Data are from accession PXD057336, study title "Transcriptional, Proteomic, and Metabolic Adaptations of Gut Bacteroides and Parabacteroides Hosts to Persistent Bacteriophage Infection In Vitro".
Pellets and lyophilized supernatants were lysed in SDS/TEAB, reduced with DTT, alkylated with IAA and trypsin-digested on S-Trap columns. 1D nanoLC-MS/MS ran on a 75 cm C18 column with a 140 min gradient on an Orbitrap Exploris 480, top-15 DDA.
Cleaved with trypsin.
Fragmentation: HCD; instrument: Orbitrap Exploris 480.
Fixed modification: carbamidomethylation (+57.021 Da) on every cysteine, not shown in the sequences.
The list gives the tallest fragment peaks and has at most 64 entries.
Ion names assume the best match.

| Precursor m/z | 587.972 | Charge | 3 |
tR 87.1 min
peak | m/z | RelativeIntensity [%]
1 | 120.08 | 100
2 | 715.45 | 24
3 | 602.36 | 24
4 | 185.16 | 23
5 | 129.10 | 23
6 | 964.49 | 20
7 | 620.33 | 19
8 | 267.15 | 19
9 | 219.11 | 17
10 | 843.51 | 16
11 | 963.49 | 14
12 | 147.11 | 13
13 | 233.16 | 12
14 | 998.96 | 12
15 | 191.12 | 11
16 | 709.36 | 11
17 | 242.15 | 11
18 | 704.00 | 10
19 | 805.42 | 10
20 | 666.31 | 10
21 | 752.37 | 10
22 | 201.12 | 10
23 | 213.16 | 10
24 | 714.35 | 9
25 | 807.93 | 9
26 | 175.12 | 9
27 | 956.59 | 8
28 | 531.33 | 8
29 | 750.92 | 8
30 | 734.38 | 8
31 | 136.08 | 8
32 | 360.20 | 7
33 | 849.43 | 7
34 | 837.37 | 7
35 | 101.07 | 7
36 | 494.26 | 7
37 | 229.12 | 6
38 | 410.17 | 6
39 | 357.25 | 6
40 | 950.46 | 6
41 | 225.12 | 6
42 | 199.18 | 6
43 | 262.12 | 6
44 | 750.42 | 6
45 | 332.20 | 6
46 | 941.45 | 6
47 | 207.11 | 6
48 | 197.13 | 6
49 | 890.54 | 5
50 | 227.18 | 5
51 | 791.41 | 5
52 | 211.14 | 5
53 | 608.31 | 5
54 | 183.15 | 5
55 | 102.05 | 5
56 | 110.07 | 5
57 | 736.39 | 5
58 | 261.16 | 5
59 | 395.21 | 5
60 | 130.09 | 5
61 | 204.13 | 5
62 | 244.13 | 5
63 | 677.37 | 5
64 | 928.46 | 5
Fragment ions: 147.11 -> y1 | 791.41 -> y7 | 928.46 -> y8 | 620.33 -> y11²⁺ | 734.38 -> y13²⁺ | 410.17 -> b3 | 129.10 -> y1-H2O | 130.09 -> y1-NH3 | 267.15 -> a2 | 101.07 -> imm Q | 110.07 -> imm H | 120.08 -> imm F
Best candidate: FFDLPLTHSMALNQK [98%]
PTMs: none
Molecular formula: C81H124N20O22S
Calculated monoisotopic mass: 1760.8920 Da
Share of listed intensity explained: 32%
Bond coverage: 6 of 14
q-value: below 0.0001
Order not fixed by the main ion series: P5-T7, S9-Q14